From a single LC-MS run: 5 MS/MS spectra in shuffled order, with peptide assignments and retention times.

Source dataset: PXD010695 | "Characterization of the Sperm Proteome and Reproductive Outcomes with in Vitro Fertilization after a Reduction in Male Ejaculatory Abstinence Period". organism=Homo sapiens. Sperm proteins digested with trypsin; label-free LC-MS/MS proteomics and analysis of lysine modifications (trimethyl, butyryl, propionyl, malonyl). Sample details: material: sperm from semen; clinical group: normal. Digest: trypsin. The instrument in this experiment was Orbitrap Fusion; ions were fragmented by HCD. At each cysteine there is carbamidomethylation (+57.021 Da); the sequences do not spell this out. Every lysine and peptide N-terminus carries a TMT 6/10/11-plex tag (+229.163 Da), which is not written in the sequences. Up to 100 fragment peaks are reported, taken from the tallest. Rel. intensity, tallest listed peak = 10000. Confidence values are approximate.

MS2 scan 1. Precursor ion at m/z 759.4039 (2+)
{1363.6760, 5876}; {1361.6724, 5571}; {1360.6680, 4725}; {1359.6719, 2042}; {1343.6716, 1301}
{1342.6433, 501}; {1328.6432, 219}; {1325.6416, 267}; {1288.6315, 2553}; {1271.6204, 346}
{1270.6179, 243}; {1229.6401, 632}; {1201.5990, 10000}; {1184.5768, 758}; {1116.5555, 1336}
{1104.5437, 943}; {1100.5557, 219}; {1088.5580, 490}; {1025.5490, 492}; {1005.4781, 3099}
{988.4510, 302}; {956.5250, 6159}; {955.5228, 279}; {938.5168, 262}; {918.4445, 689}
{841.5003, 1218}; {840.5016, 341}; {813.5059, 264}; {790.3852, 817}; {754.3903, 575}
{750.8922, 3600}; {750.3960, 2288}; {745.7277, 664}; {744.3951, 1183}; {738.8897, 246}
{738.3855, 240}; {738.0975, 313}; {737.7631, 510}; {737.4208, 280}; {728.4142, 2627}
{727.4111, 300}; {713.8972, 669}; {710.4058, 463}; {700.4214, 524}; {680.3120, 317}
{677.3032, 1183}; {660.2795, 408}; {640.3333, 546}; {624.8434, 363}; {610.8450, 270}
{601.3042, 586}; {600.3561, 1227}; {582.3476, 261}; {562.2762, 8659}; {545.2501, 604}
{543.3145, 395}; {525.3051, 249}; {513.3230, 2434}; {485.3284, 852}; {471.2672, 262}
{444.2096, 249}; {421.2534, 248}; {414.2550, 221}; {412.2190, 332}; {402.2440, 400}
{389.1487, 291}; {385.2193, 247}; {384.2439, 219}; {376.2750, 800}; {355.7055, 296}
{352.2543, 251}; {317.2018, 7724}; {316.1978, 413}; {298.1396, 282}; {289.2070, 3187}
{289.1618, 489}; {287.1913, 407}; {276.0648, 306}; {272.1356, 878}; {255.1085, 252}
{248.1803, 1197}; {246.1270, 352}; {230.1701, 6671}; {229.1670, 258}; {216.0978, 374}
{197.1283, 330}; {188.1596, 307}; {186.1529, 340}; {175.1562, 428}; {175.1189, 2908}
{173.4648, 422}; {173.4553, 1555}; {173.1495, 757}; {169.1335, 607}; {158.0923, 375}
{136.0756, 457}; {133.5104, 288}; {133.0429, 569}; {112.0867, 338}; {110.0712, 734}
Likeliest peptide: SPVSQLDCLNR
Certainty: almost certain
Runners-up: -
What each peak is:
- 112.0867: R-NH3 immonium
- 133.0429: C(cam) immonium
- 158.0923: y1-NH3
- 169.1335: int PV-CO
- 175.1189: y1
- 197.1283: int PV
- 216.0978: int SQ
- 230.1701: whole tag
- 272.1356: y2-NH3
- 276.0648: int DC
- 289.1618: y2
- 289.2070: a1
- 317.2018: b1
- 385.2193: y3-NH3
- 389.1487: int LDC
- 402.2440: y3
- 412.2190: int PVSQ
- 414.2550: b2
- 444.2096: int SQLD
- 485.3284: a3
- 513.3230: b3
- 525.3051: int PVSQL
- 545.2501: y4-NH3
- 562.2762: y4
- 582.3476: b4-H2O
- 600.3561: b4
- 601.3042: y10 2+
- 640.3333: int PVSQLD
- 660.2795: y5-NH3
- 677.3032: y5
- 700.4214: a5
- 710.4058: b5-H2O
- 728.4142: b5
- 750.3960: prec-H2O 2+
- 750.8922: prec-NH3 2+
- 790.3852: y6
- 813.5059: a6
- 841.5003: b6
- 918.4445: y7
- 938.5168: b7-H2O
- 956.5250: b7
- 988.4510: y8-NH3
- 1005.4781: y8
- 1088.5580: a8
- 1104.5437: y9
- 1116.5555: b8
- 1184.5768: y10-NH3
- 1201.5990: y10
- 1229.6401: b9
- 1343.6716: b10
RT (min): 21.9

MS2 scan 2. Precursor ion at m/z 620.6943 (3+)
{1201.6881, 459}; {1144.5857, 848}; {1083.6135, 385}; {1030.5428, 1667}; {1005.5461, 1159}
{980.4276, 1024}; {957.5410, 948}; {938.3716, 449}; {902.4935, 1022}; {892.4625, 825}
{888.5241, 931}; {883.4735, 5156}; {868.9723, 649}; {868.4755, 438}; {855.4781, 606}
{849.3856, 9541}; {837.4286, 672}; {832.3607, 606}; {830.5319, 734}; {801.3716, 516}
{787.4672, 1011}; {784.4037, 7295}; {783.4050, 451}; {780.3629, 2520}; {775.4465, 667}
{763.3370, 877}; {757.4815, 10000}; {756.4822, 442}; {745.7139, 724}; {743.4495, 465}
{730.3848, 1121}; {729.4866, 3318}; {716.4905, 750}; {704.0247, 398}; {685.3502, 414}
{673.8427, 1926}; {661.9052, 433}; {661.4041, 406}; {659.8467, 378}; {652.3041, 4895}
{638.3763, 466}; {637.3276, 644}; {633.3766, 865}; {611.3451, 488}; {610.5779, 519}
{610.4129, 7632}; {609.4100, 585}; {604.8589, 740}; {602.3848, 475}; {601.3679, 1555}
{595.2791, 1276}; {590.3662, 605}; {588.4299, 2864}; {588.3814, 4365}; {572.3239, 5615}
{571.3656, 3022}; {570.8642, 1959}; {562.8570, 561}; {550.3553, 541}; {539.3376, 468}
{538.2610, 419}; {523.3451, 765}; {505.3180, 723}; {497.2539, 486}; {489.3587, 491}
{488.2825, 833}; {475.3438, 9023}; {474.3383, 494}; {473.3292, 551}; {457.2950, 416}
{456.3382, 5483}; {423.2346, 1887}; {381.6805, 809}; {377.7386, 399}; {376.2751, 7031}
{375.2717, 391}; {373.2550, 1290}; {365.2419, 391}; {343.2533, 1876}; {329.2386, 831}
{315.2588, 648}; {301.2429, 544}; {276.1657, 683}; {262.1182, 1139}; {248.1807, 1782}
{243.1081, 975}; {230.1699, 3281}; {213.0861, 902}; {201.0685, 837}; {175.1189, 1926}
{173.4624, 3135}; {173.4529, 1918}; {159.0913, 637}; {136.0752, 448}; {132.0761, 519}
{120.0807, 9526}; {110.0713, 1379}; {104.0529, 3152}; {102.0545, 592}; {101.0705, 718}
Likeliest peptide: NLDPDVFNQIVK
Certainty: almost certain
Runners-up: -
What each peak is:
- 101.0705: Q immonium
- 120.0807: F immonium
- 230.1699: whole tag
- 376.2751: y1
- 457.2950: b2
- 475.3438: y2
- 572.3239: b3
- 588.4299: y3
- 716.4905: y4
- 784.4037: b5
- 830.5319: y5
- 855.4781: a6
- 883.4735: b6
- 1030.5428: b7
- 1144.5857: b8
RT (min): 31.3

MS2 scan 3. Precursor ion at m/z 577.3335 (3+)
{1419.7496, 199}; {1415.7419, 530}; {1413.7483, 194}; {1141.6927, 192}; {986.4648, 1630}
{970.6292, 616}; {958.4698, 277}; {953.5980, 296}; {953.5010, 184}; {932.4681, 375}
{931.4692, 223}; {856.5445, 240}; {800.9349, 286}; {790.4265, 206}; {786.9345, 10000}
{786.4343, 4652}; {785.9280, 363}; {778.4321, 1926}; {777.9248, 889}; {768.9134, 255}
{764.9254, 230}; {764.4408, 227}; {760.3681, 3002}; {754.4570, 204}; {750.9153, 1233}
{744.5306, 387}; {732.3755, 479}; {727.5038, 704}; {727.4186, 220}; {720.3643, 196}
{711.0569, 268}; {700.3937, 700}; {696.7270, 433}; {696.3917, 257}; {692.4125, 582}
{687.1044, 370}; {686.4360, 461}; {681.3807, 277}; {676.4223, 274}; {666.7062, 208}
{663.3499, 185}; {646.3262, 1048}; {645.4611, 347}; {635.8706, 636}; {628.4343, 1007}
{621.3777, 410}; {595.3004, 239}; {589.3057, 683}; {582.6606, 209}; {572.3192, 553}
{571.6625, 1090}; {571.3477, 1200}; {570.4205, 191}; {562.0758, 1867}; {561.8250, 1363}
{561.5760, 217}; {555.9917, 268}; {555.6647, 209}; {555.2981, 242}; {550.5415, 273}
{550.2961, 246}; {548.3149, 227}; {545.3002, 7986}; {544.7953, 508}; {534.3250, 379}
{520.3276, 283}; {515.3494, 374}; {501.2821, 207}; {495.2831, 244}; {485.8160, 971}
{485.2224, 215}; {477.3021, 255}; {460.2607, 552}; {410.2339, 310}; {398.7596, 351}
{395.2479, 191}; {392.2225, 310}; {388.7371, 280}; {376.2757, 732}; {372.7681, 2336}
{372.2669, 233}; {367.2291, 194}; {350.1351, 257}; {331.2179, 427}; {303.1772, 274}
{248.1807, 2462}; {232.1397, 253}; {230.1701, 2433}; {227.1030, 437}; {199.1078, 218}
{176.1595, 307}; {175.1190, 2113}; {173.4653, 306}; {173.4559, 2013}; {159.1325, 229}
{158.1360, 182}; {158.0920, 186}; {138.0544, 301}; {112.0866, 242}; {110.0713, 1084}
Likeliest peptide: TEEGNPEVLKR
Certainty: almost certain
Runners-up: -
What each peak is:
- 112.0866: R-NH3 immonium
- 158.0920: y1-NH3
- 175.1190: y1
- 230.1701: whole tag
- 331.2179: b1
- 372.7681: y4 2+
- 460.2607: b2
- 477.3021: y6-NH3 2+
- 485.8160: y6 2+
- 515.3494: y2-NH3
- 534.3250: y7-NH3 2+
- 570.4205: int VLK
- 571.3477: y8 2+
- 571.6625: prec-NH3 3+
- 589.3057: b3
- 628.4343: y3-NH3
- 635.8706: y9 2+
- 645.4611: y3
- 646.3262: b4
- 700.3937: y10 2+
- 727.5038: y4-NH3
- 732.3755: a5
- 744.5306: y4
- 760.3681: b5
- 856.5445: y5-NH3
- 953.5980: y6-NH3
- 958.4698: a7
- 970.6292: y6
- 986.4648: b7
- 1141.6927: y8
RT (min): 15.9

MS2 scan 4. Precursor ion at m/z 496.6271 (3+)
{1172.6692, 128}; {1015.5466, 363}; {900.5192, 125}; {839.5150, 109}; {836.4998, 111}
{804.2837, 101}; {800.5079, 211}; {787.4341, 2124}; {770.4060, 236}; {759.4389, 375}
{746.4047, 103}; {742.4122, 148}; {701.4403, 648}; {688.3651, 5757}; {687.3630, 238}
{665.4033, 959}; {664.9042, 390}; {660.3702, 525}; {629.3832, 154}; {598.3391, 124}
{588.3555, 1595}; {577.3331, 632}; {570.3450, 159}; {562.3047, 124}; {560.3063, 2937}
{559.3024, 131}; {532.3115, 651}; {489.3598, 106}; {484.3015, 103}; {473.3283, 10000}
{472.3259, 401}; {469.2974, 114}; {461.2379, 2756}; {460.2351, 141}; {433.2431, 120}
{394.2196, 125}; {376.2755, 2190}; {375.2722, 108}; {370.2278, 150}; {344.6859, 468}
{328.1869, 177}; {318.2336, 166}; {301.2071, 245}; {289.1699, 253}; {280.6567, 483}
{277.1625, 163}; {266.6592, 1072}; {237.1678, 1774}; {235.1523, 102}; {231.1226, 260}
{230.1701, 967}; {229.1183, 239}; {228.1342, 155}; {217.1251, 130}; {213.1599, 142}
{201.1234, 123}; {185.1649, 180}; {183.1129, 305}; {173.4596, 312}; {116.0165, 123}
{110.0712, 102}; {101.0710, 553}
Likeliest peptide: ACVQVLDPK
Certainty: almost certain
Runners-up: -
What each peak is:
- 101.0710: Q immonium
- 185.1649: int VL-CO
- 201.1234: int LD-CO
- 213.1599: int VL
- 228.1342: int VQ
- 229.1183: int LD
- 230.1701: whole tag
- 237.1678: y2 2+
- 301.2071: b1
- 328.1869: int VLD
- 376.2755: y1
- 433.2431: a2
- 461.2379: b2
- 473.3283: y2
- 532.3115: a3
- 560.3063: b3
- 570.3450: y3-H2O
- 588.3555: y3
- 660.3702: a4
- 688.3651: b4
- 701.4403: y4
- 759.4389: a5
- 770.4060: b5-NH3
- 787.4341: b5
- 800.5079: y5
- 900.5192: b6
- 1015.5466: b7
RT (min): 21.9

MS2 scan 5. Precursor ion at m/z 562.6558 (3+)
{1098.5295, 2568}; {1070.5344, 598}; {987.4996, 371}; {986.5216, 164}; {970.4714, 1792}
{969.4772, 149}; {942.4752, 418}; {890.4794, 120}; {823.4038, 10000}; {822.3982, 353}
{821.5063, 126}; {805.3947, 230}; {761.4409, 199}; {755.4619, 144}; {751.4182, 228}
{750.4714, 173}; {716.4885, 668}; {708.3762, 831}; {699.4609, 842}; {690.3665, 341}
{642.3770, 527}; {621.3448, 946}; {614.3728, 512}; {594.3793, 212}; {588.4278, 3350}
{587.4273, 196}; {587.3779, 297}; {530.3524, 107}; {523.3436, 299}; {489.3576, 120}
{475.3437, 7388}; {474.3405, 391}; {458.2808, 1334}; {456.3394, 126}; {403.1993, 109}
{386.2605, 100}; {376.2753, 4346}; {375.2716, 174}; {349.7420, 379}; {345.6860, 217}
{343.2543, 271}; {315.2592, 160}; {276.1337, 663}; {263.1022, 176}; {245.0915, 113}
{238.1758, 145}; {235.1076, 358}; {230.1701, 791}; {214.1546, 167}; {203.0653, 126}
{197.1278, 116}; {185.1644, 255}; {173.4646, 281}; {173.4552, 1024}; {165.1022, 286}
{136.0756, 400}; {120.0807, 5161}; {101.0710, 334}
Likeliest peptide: LDYSDFQIVK
Certainty: almost certain
Runners-up: -
What each peak is:
- 101.0710: Q immonium
- 120.0807: F immonium
- 136.0756: Y immonium
- 203.0653: int SD
- 230.1701: whole tag
- 235.1076: int DF-CO
- 238.1758: y2 2+
- 263.1022: int DF
- 276.1337: int FQ
- 315.2592: a1
- 343.2543: b1
- 376.2753: y1
- 458.2808: b2
- 475.3437: y2
- 588.4278: y3
- 621.3448: b3
- 690.3665: b4-H2O
- 699.4609: y4-NH3
- 708.3762: b4
- 716.4885: y4
- 805.3947: b5-H2O
- 823.4038: b5
- 942.4752: a6
- 970.4714: b6
- 1070.5344: a7
- 1098.5295: b7
Likely also present: VQGGALEDSQLVAGVAFK (4+), giving y2 523.3436, y3 594.3793, b5 642.3770, y5 750.4714, b6 755.4619, y6 821.5063
RT (min): 31.1